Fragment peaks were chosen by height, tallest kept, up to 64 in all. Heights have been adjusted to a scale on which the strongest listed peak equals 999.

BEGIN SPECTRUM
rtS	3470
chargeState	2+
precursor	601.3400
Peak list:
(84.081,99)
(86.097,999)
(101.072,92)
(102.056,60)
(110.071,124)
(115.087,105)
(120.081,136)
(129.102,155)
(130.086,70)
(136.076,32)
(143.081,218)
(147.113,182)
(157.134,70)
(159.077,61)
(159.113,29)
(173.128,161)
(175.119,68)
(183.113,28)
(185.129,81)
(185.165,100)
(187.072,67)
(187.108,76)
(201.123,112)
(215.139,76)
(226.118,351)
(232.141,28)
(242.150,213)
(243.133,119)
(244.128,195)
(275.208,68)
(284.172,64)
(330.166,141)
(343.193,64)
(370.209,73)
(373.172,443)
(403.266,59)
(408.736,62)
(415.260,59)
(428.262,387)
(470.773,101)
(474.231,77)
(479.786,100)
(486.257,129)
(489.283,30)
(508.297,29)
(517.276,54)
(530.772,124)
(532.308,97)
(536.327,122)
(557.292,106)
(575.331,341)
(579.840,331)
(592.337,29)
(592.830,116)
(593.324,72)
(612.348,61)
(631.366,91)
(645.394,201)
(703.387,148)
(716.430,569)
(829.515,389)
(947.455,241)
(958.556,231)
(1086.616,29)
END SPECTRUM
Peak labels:
imm. K-17: 84.081
imm. L/I: 86.097
imm. Q: 101.072
imm. E: 102.056
y1-18: 129.102
y1-17: 130.086
y1: 147.113
int(IA-28): 157.134
int(IA): 185.129
int(LE-28): 215.139
b2-18: 226.118
int(LE): 243.133
b2: 244.128
y2: 275.208
b3: 373.172
y3: 403.266
y7^2: 415.260
y8-18^2: 470.773
y8^2: 479.786
b4: 486.257
y4: 532.308
y9^2: 536.327
b5: 557.292
precursor-18^2: 592.337
precursor-17^2: 592.830
y5: 645.394
y6: 716.430
y7: 829.515
y8: 958.556
Proposed peptide: [+43.0058]-SLEIAIEQKK (probable)
Mods: carbamylation on the N-terminus
Chemical formula: C52H92N14O18
Calculated monoisotopic mass: 1200.6714 Da
Mass error: -5.0 ppm
Matched intensity: 57%
Bond coverage: 9 of 9
Measured neutral mass: 1200.665 Da

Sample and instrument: Species: Homo sapiens. The sample: strain: U2OS; treatment: untreated; time: 0 h; extract: His10-SUMO-2 conjugate purification (denaturing). enzyme=trypsin. The data were collected using HCD fragmentation.